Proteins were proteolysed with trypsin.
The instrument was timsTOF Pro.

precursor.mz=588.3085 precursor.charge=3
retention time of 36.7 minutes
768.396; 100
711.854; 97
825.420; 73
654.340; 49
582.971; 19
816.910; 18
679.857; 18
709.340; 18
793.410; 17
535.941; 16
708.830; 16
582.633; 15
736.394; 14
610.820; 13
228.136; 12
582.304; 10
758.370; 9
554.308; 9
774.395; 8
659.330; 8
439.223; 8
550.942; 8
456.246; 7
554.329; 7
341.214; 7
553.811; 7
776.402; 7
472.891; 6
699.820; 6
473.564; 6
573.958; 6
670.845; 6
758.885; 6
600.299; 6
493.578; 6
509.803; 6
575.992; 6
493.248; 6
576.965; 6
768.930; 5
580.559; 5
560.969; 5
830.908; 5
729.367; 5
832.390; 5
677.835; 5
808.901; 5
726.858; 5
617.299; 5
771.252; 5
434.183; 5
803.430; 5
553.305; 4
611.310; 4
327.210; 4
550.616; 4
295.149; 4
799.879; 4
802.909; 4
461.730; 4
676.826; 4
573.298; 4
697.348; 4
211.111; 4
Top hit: INIDSDSRLAM[Oxidation]TAAIR
Match confidence: 90%
Other candidates: none
Calculated monoisotopic mass: 1761.9043 Da; Error: -0.4 ppm; Observed mass: 1761.904 Da; Stretches of unproven order: R8-R16
Ion assignments: 211.111: b2-NH3, 228.136: b2, 341.214: b3, 439.223: b4-NH3, 456.246: b4, 509.803: y9^2+, 550.616: y15^3+, 553.305: y10^2+, 582.304: parent-H2O^3+, 582.633: parent-NH3^3+, 582.971: parent-NH3^3+ 13C, 610.820: y11^2+, 654.340: y12^2+, 679.857: y13-CH4SO^2+, 711.854: y13^2+, 729.367: b14-H2O^2+, 736.394: y14-CH4SO^2+, 768.396: y14^2+, 816.910: y15-NH3^2+, 825.420: y15^2+